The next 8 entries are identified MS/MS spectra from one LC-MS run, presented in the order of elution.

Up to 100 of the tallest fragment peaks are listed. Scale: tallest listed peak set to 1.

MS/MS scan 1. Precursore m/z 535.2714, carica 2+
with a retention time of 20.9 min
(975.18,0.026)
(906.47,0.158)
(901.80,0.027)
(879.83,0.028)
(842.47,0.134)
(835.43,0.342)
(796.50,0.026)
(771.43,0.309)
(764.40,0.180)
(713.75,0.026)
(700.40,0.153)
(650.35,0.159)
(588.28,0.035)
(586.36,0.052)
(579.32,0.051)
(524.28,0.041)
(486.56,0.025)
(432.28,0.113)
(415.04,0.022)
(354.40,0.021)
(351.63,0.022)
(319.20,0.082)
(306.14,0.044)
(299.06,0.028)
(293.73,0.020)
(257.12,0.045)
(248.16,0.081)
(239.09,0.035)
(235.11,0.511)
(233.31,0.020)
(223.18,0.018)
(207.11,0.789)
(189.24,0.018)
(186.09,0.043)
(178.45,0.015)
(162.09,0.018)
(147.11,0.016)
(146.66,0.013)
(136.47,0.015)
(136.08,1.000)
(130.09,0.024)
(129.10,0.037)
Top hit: YAANAM[Oxidation]LATK - 99%
Mods: oxidation on M6 | Calculated mass: 1068.5274 Da | Share of listed intensity explained: 90% | Source protein: UDP-glucose 6-dehydrogenase (THSYN_05605, A0A2K8U4L3) | Residues the ladder does not order: none
Fragment ions: 129.10 y1-18 | 130.09 y1-17 | 136.08 immonium Y | 147.11 y1 | 186.09 internal AN | 207.11 a2 | 235.11 b2 | 248.16 y2 | 257.12 internal AAN | 306.14 b3 | 319.20 y3 | 432.28 y4 | 579.32 y5 | 586.36 y6-64 | 650.35 y6 | 700.40 y7-64 | 764.40 y7 | 771.43 y8-64 | 835.43 y8 | 842.47 y9-64 | 906.47 y9

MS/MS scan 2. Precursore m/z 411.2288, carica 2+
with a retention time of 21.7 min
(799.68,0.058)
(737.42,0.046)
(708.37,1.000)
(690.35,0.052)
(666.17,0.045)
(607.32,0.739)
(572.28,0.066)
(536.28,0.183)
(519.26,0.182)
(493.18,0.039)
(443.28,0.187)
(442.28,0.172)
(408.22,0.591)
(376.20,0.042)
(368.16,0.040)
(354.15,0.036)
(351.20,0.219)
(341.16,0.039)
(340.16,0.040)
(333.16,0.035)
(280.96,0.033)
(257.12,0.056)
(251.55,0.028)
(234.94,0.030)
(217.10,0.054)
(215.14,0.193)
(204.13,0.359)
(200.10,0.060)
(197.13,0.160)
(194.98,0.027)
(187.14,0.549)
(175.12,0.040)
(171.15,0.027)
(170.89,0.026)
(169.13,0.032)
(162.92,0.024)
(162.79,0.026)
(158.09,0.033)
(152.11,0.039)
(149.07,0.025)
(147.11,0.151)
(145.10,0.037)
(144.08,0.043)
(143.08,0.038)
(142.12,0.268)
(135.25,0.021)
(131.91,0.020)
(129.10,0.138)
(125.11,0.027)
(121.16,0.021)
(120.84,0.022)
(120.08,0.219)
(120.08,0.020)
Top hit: ITAQGFGK - 99%
Mods: none | Calculated mass: 820.4443 Da | Share of listed intensity explained: 73% | Source protein: OmpA-like domain-containing protein (THSYN_05430, A0A2K8U4C5) | Residues the ladder does not order: none
Fragment ions: 120.08 immonium F | 129.10 y1-18 | 147.11 y1 | 187.14 a2 | 197.13 b2-18 | 200.10 internal AQ | 204.13 y2 | 215.14 b2 | 257.12 internal AQG | 333.16 internal QGF | 351.20 y3 | 408.22 y4 | 519.26 y5-17 | 536.28 y5 | 607.32 y6 | 690.35 y7-18 | 708.37 y7

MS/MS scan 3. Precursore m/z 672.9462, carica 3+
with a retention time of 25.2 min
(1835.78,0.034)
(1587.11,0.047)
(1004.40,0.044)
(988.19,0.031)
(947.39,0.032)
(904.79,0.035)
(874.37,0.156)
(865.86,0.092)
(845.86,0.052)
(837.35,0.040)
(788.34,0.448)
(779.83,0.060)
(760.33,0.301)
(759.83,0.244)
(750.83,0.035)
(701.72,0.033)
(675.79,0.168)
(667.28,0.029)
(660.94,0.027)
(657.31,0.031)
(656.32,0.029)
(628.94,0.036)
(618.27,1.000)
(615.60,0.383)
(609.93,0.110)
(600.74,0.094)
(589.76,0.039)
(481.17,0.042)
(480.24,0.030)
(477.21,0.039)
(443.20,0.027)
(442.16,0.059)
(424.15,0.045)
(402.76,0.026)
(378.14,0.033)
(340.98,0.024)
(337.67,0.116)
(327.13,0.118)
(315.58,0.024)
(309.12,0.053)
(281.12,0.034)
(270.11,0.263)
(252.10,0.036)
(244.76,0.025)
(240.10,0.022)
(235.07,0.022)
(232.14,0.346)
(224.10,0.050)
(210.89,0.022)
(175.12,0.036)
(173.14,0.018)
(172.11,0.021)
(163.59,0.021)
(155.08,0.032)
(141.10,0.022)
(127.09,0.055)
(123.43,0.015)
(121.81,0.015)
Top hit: DGPGDGPADGPEYDNGRDGR - 99%
Mods: none | Calculated mass: 2015.8205 Da | Share of listed intensity explained: 81% | Source protein: Uncharacterized protein (THSYN_03460, A0A2K8U3F3) | Residues the ladder does not order: D1-G2, P7-A8, P11-D14, N15-D18
Fragment ions: 127.09 internal GP-28 | 155.08 internal GP | 175.12 y1 | 232.14 y2 | 252.10 b3-18 | 270.11 b3 | 309.12 b4-18 | 327.13 b4 | 337.67 y6^2 | 424.15 b5-18 | 442.16 b5 | 443.20 internal DNGR | 481.17 b6-18 | 589.76 y10^2 | 615.60 y18^3 | 618.27 y11^2 | 656.32 y6-18 | 657.31 y6-17 | 667.28 b8 | 675.79 y12^2 | 750.83 y14-18^2 | 759.83 y14^2 | 760.33 y14^2 iso1 | 779.83 y15-17^2 | 788.34 y15^2 | 837.35 y16-17^2 | 845.86 y16^2 | 865.86 y17-17^2 | 874.37 y17^2

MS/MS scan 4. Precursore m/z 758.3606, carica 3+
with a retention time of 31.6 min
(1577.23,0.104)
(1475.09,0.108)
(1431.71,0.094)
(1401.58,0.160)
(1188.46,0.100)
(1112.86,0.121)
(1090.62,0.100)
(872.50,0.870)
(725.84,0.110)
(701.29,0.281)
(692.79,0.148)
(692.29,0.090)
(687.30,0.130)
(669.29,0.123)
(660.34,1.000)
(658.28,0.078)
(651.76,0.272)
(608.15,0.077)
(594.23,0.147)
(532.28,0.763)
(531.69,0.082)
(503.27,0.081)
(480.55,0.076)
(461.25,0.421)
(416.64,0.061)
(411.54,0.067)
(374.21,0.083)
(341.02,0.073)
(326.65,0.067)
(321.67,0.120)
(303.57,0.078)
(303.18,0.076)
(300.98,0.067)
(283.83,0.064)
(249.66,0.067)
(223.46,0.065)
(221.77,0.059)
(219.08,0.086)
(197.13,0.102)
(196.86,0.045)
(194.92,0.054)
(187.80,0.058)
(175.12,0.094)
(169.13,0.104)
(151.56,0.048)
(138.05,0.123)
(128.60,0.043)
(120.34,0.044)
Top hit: AM[Oxidation]M[Oxidation]QAAHETDSPVIVQASAGAR - 90%
Mods: oxidation on M2 and oxidation on M3 | Calculated mass: 2272.0576 Da | Share of listed intensity explained: 66% | Source protein: Fructose-1,6-bisphosphate aldolase (THSYN_04835, A0A2K8U429) | Residues the ladder does not order: A1-M2, M3-P12, I14-V15, G20-A21
Fragment ions: 169.13 internal PV-28 | 175.12 y1 | 197.13 internal PV | 219.08 b2 | 303.18 y3 | 321.67 y7-18^2 | 374.21 y4 | 461.25 y5 | 532.28 y6 | 594.23 b11-18^2 | 651.76 b12^2 | 660.34 y7 | 692.29 b13-18^2 | 692.79 b13-18^2 iso1 | 701.29 b13^2 | 872.50 y9 | 1401.58 b13

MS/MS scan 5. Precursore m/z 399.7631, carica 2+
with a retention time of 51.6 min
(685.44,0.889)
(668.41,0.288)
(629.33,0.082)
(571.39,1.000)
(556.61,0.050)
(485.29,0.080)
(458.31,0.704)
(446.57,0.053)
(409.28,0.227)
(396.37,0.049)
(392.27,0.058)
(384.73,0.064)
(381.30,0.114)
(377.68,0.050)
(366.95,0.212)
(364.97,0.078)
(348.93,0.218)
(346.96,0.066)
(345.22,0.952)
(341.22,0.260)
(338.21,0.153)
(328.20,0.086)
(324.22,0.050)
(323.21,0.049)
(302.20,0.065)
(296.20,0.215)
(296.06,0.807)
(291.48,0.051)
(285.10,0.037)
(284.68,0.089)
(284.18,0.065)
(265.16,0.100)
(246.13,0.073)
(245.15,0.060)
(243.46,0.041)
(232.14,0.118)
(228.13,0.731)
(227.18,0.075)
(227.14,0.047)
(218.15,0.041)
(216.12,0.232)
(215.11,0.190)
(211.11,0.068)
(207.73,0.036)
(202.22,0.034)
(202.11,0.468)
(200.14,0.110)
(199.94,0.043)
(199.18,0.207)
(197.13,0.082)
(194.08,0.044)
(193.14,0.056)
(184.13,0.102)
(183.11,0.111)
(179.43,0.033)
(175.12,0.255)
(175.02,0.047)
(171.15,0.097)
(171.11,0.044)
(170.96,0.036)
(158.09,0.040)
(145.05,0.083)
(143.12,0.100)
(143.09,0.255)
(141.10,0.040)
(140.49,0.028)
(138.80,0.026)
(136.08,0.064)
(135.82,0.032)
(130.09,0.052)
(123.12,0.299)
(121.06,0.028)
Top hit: INLIIGR - 98%
Mods: none | Calculated mass: 797.5123 Da | Share of listed intensity explained: 52% | Residues the ladder does not order: none
Fragment ions: 143.12 internal IG-28 | 158.09 y1-17 | 171.11 internal IG | 175.12 y1 | 199.18 internal LI-28 | 200.14 a2 | 211.11 b2-17 | 215.11 y2-17 | 227.18 internal LI | 228.13 b2 | 232.14 y2 | 323.21 b3-18 | 328.20 y3-17 | 341.22 b3 | 345.22 y3 | 458.31 y4 | 571.39 y5 | 668.41 y6-17 | 685.44 y6

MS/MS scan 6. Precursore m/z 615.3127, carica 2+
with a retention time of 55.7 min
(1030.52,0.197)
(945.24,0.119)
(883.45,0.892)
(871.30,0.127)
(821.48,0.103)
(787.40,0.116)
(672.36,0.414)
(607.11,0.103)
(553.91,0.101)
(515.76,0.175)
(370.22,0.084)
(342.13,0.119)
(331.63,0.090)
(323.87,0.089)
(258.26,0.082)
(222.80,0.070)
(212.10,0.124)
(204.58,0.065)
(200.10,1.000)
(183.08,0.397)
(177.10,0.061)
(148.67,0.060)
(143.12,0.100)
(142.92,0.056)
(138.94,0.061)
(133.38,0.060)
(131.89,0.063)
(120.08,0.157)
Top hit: AQFPNPEDLAK - 90%
Mods: none | Calculated mass: 1228.6088 Da | Share of listed intensity explained: 68% | Source protein: peptidylprolyl isomerase (THSYN_23070, A0A2K8UH35) | Residues the ladder does not order: A1-Q2, P4-N5, P6-K11
Fragment ions: 120.08 immonium F | 183.08 b2-17 | 200.10 b2 | 212.10 internal PN | 342.13 internal PED | 515.76 y9^2 | 672.36 y6 | 883.45 y8 | 1030.52 y9

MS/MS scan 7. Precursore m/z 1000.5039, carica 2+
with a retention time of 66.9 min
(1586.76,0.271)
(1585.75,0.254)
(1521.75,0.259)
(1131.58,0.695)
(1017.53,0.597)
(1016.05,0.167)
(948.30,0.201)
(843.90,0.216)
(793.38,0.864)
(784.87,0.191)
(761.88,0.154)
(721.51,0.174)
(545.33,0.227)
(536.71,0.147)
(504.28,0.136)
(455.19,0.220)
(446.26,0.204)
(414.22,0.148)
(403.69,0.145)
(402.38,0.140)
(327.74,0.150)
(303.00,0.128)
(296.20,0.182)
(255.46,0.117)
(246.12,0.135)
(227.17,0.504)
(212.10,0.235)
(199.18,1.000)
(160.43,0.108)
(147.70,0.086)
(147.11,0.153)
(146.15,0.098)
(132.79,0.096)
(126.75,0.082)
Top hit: IISTPNQDNPLM[Oxidation]DVAEVK - 90%
Mods: oxidation on M12 | Calculated mass: 1998.9932 Da | Share of listed intensity explained: 68% | Source protein: Superoxide dismutase (THSYN_20405, A0A2K8UBW3) | Residues the ladder does not order: P5-D8, P10-D13, A15-V17
Fragment ions: 147.11 y1 | 199.18 a2 | 212.10 internal PN | 227.17 b2 | 296.20 b3-18 | 446.26 y4 | 455.19 internal PNQD | 545.33 y5 | 784.87 y14-17^2 | 793.38 y14^2 | 843.90 y15^2 | 1017.53 y9 | 1131.58 y10 | 1521.75 y14-64 | 1585.75 y14

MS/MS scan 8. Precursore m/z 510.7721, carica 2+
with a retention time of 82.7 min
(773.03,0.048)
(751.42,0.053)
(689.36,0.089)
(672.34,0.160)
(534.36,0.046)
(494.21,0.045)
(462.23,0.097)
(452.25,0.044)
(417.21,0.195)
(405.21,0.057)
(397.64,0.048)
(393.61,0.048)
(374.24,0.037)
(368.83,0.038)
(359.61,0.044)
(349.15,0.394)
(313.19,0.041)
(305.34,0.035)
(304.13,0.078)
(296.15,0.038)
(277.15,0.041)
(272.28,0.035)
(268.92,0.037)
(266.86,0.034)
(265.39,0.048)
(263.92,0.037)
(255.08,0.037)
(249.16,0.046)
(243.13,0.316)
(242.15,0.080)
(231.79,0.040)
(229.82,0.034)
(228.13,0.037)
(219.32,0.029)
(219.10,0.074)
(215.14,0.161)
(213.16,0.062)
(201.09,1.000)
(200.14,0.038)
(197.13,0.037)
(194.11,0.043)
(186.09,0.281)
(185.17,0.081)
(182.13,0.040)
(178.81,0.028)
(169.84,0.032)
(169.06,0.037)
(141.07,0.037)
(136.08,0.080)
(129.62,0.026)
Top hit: ANYLQVLEA - 98%
Mods: none | Calculated mass: 1019.5288 Da | Share of listed intensity explained: 69% | Source protein: H-NS histone family protein (THSYN_07595, A0A2K8U5J4) | Residues the ladder does not order: A1-N2, Q5-V6, E8-A9
Fragment ions: 136.08 immonium Y | 169.06 b2-17 | 185.17 internal VL-28 | 186.09 b2 | 200.14 internal QV-28 | 201.09 y2-18 | 213.16 internal VL | 215.14 internal LE-28 | 219.10 y2 | 228.13 internal QV | 242.15 internal LQ | 243.13 internal LE | 249.16 internal YL-28 | 277.15 internal YL | 349.15 b3 | 405.21 internal YLQ | 462.23 b4 | 672.34 b6-17 | 689.36 b6

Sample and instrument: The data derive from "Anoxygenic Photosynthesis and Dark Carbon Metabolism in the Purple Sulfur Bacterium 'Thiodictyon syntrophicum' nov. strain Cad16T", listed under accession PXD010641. The sample material stems from Candidatus Thiodictyon syntrophicum str. Cad16. Purple sulfur bacterium str. Cad16T cultures were incubated in dialysis bags in the Lake Cadagno chemocline for three months. Samples were taken during day (light) and night (dark) to compare the proteome by label-free quantitative proteomics. Recorded for this sample: strain: Cad16T; genome: GCA_002813775.1; material: cells from in situ dialysis bag culture; medium: autotrophic Pfennig's medium II; setting: Lake Cadagno chemocline, in situ. Digestion of the proteins employed trypsin. Data were collected with HCD fragmentation on Q Exactive.